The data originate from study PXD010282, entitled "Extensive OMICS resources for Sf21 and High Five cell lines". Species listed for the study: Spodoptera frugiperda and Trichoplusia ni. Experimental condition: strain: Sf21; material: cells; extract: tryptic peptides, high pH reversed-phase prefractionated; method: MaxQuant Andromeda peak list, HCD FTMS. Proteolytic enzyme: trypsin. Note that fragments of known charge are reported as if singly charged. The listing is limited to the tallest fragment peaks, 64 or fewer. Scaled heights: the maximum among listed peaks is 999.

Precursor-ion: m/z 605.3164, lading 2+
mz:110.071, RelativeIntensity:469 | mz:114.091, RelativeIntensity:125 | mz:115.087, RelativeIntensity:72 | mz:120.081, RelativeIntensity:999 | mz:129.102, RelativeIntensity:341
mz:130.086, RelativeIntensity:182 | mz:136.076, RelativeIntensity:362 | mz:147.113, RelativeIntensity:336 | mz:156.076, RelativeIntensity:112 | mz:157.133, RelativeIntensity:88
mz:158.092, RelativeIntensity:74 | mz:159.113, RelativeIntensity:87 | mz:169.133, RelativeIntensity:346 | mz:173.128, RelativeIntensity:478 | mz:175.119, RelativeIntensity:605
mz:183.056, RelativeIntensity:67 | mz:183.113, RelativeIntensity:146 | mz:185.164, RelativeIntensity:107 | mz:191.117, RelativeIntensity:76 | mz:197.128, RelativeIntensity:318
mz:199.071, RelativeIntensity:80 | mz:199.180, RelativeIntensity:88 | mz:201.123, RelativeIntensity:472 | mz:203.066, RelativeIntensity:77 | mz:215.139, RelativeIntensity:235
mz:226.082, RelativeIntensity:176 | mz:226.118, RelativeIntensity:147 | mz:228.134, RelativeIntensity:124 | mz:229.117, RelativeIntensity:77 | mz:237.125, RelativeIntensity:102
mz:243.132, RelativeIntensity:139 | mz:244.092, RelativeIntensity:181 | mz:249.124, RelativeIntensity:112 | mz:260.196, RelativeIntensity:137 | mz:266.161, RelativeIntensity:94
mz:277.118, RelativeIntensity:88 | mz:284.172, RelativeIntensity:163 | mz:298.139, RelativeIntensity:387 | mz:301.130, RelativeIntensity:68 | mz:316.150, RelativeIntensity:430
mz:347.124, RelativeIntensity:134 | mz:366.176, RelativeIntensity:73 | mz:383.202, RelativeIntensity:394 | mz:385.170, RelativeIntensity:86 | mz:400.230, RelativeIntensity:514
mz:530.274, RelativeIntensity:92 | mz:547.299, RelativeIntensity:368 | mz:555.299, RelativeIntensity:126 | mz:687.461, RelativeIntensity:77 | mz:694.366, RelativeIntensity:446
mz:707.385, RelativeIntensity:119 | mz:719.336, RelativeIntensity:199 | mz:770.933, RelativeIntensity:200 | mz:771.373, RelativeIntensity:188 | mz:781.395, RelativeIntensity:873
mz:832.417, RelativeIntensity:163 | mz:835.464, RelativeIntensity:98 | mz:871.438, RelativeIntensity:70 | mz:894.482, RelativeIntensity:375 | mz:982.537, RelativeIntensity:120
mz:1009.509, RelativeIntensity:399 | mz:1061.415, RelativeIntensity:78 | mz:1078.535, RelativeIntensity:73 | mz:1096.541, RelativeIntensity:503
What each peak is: 120.081 -> imm. F, 158.092 -> y1-NH3, 173.128 -> a2, 175.119 -> y1, 183.113 -> b2-H2O, 201.123 -> b2, 203.066 -> int. SD, 226.118 -> int. PQ, 229.117 -> int. DL, 298.139 -> b3-H2O, 316.150 -> b3, 383.202 -> y3-NH3, 400.230 -> y3, 530.274 -> y4-NH3, 547.299 -> y4, 694.366 -> y5, 781.395 -> y6, 894.482 -> y7, 1009.509 -> y8, 1078.535 -> y9-H2O, 1096.541 -> y9
Best hit: ISDLSFFPQR
Match confidence: 0.99
Also possible: none
Mods: none
Formula: C56H84N14O16
Calculated mass: 1208.6190 Da
Precursor error: -0.6 ppm
Explained intensity: 55%
Backbone bonds with an ion: 8 of 9
Precursor neutral mass: 1208.618 Da